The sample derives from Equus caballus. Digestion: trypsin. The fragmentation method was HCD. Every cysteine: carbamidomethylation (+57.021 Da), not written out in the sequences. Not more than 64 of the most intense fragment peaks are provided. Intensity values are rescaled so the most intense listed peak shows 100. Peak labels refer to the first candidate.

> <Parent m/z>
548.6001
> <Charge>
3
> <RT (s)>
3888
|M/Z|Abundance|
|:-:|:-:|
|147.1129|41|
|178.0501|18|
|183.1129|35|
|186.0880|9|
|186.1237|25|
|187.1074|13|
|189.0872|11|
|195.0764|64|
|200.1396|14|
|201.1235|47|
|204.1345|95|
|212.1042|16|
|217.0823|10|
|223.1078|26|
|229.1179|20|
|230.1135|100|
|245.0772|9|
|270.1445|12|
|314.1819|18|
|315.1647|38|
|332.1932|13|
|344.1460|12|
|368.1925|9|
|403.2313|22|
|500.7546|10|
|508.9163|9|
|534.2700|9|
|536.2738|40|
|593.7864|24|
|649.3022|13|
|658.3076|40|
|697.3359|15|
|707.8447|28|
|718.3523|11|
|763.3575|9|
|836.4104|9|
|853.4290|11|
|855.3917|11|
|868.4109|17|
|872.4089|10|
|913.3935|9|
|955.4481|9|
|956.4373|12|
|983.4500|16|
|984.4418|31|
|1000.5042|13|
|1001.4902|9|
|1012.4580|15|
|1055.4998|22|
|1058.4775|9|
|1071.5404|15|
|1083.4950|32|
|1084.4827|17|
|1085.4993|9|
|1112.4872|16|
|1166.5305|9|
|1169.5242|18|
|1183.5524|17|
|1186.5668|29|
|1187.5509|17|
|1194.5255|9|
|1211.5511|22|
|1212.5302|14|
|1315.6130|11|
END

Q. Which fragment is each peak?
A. 147.1129 [y1 +K], 204.1345 [y2 +G], 332.1932 [y3 +Q], 403.2313 [y4 +A], 534.2700 [y5 +M], 697.3359 [y6 +Y], 853.4290 [y7 +R], 1000.5042 [y8 +F], 500.7546 [y8 2+], 1071.5404 [y9 +A], 536.2738 [y9 2+], 1186.5668 [y10 +D], 593.7864 [y10 2+], 1315.6130 [y11 +E], 658.3076 [y11 2+], 707.8447 [y12 2+ +V], 230.1135 [b2 +TQ], 186.1237 [y2-H2O], 187.1074 [y2-NH3], 314.1819 [y3-H2O], 315.1647 [y3-NH3], 836.4104 [y7-NH3], 649.3022 [y11-H2O 2+], 763.3575 [y13-NH3 2+], 212.1042 [b2-H2O], 186.0880 [internal QG], 201.1235 [internal VE-CO], 217.0823 [internal ED-CO], 229.1179 [internal VE], 245.0772 [internal ED], 344.1460 [internal VED]

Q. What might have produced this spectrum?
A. TQVEDAFRYMAQGK
ID confidence: firm

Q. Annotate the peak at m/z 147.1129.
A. m/z 147.1129 corresponds to y1, i.e. the last residue (K), charge 1+.

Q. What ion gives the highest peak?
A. m/z 230.1135 represents b2, namely the first 2 residues (TQ), charge 1+.